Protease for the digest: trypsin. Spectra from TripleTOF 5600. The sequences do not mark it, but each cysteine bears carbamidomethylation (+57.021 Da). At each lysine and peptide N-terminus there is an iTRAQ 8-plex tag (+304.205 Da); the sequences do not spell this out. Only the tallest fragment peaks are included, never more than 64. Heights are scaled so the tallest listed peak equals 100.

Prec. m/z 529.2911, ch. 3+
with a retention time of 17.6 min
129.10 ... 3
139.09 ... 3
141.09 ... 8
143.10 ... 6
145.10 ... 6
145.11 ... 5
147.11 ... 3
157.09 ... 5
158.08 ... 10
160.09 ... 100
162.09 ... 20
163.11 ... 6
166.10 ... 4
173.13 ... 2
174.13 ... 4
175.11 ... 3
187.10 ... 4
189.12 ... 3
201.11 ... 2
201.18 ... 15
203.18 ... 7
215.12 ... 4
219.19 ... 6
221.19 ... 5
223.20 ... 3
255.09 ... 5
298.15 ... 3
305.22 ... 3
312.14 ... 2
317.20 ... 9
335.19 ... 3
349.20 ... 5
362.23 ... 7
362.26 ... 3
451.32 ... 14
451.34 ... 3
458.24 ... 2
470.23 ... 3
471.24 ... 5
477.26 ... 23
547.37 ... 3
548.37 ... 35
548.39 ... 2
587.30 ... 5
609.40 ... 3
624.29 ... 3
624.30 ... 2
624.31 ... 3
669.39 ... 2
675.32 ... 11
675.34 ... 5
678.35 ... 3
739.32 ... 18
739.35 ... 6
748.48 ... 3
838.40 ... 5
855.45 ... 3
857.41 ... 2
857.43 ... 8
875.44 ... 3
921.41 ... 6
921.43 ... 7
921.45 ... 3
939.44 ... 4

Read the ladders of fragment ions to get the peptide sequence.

The 3+ precursor at m/z 529.2911 corresponds to a neutral mass of 1584.851 Da.

Start at 19.018 (water plus a proton) and follow the y series from the C-terminus:
y1 451.32: +432.30 = K(+304.21)
y2 548.37: +97.05 = P
y4 748.48: +200.11 = a gap, perhaps L/I + S, or T + V
What is left from the last y ion to MH+: 837.38 = a gap of unknown composition

The b series goes from the N-terminus, and its starting value is a proton (1.007):
b1 362.23: +361.22 = G with the terminal +304.21
b2 477.26: +115.03 = D
b3 624.30: +147.04 = M(+15.99)
b4 739.32: +115.02 = D
b5 838.40: +99.08 = V
b6 939.44: +101.04 = T
How far from the last b ion to MH+ minus water? 628.41 = a gap of unknown composition

Between the cleavages of b 939.44 and y 548.37, by the precursor mass: 99.06 = V

matched_peptide = GDM[+15.9949]DVTVPK; calculated_mass = 1584.864 Da.

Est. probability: 99%
Assignments:
ion	m/z
b1	362.23
y1	451.32
b2	477.26
y2	548.37
b3	624.30
b4	739.32
y4	748.48
b5	838.40
b6-CH4SO	875.44
b6-H2O	921.43
b6	939.44